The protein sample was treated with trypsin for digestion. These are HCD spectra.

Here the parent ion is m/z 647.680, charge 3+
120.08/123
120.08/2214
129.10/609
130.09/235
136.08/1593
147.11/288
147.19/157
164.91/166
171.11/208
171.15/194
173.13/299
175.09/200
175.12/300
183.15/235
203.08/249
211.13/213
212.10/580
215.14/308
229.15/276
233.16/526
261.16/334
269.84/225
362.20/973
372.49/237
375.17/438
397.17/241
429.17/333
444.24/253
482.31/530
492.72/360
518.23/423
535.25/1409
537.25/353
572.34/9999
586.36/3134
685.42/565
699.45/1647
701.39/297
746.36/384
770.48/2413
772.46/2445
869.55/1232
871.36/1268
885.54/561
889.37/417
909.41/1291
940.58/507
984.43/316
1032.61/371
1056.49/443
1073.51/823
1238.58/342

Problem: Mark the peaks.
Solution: immonium F 120.08, y1-H2O 129.10, y1-NH3 130.09, immonium Y 136.08, y1 147.11, internal PN 212.10, internal IT 215.14, y2 261.16, y3 362.20, internal PNY 375.17, b4-NH3 518.23, b4 535.25, y5 572.34, y6 685.42, b6 746.36, y7 772.46, y8 885.54, b7 909.41, y9 1032.61, b8 1056.49, b10-H2O 1238.58

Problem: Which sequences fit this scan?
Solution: KDYQPNYFLSIPITNK
Confidence: 90%

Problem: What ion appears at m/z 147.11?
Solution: The ion at m/z 147.11 is y1, corresponding to the last residue (K), charge 1+.